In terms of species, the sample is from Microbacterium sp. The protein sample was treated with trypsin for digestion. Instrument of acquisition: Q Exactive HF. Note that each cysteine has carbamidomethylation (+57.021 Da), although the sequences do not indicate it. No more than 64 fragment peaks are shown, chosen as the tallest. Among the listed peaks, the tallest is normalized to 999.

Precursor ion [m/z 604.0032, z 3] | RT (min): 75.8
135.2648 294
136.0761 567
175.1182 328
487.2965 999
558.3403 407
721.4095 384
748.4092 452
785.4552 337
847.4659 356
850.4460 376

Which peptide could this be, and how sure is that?
SIRDYLVLEYAPSKR, probability 0.99

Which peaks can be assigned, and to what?
136.0761 → imm. Y
175.1182 → y1
487.2965 → y4
558.3403 → y5
721.4095 → y6
748.4092 → b6
847.4659 → b7
850.4460 → y7

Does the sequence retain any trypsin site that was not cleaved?
2, located after R3 and K14.

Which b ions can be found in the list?
b6 and b7.

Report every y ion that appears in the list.
y1, y4, y5, y6 and y7.